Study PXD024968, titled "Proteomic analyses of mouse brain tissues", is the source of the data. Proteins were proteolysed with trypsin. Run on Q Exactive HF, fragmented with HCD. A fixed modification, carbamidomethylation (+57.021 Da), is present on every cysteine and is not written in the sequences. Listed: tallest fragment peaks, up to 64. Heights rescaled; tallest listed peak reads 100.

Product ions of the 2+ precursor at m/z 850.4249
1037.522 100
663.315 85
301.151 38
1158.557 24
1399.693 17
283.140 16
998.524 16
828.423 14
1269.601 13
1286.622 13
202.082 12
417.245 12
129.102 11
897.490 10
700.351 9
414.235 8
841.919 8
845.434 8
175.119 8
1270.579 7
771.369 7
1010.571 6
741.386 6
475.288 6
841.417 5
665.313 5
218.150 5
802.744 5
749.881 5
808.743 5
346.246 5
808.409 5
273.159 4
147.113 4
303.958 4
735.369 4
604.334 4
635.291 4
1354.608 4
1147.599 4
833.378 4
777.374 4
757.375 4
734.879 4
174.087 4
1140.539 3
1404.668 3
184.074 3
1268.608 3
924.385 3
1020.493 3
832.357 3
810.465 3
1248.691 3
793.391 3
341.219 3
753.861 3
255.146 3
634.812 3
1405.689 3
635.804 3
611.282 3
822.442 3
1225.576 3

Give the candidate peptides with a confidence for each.
NSVLQCGISHEEKAK
Probability correct: 99%

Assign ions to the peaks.
129.102 (y(1)-H2O+); 147.113 (y(1)+); 174.087 (a(2)+); 184.074 (b(2)-H2O+); 202.082 (b(2)+); 218.150 (y(2)+); 273.159 (a(3)+); 283.140 (b(3)-H2O+); 301.151 (b(3)+); 341.219 (internal VLQ); 346.246 (y(3)+); 414.235 (b(4)+); 475.288 (y(4)+); 604.334 (y(5)+); 634.812 (y(11)-H2O++); 635.291 (y(11)-NH3++); 700.351 (y(12)++); 741.386 (y(6)+); 749.881 (y(13)++); 777.374 (b(14)++); 828.423 (y(7)+); 841.417 (precursor-H2O++); 841.919 (precursor-NH3++); 998.524 (y(9)+); 1140.539 (y(10)-H2O+); 1158.557 (y(10)+); 1225.576 (b(11)+); 1268.608 (y(11)-H2O+); 1269.601 (y(11)-NH3+); 1286.622 (y(11)+); 1354.608 (b(12)+); 1399.693 (y(12)+)

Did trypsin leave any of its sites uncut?
1; cleavage was missed after K13.

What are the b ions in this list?
b2, b3, b4, b11, b12 and b14.